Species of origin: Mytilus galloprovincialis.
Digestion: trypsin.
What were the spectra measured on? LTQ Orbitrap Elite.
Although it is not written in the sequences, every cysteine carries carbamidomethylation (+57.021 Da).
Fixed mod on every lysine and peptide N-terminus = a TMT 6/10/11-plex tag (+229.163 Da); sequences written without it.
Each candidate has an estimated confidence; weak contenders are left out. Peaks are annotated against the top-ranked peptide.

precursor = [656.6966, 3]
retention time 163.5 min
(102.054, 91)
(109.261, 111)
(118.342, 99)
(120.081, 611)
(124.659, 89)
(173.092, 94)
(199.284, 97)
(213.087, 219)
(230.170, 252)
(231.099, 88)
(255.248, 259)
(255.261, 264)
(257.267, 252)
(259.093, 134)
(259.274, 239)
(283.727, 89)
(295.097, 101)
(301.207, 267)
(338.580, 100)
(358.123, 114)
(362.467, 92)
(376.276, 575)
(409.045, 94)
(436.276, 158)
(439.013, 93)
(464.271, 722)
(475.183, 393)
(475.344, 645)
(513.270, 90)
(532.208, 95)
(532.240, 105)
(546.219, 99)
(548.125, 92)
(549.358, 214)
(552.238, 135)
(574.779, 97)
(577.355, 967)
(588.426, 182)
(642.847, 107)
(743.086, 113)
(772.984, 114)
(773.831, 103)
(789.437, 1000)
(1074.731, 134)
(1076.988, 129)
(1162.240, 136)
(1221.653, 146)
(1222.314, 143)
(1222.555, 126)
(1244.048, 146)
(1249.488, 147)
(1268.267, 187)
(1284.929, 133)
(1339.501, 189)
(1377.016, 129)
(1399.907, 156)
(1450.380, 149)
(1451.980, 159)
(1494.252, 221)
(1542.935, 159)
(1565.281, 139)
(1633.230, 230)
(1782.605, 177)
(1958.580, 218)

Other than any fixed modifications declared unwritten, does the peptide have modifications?
No, there is none to report.

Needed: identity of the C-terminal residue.
Lysine, i.e. K.

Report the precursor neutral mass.
Neutral mass: 1967.068 Da; formula: (m/z − 1.00728) × 3.

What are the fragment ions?
* 376.28 = y1
* 475.34 = y2
* 588.43 = y3
* 301.21 = b1
* 464.27 = b2
* 577.36 = b3
* 789.44 = b5
* 436.28 = a2
* 549.36 = a3
* 213.09 = internal PD
* 231.10 = internal EE-CO
* 259.09 = internal EE
* 475.18 = internal PDFD
* 546.22 = internal PDFDA
* 102.05 = imm E
* 120.08 = imm F
* 230.17 = cleaved tag

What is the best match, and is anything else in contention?
AYLPDFDAEELVK (99%)

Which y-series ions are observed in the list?
y1, y2 and y3.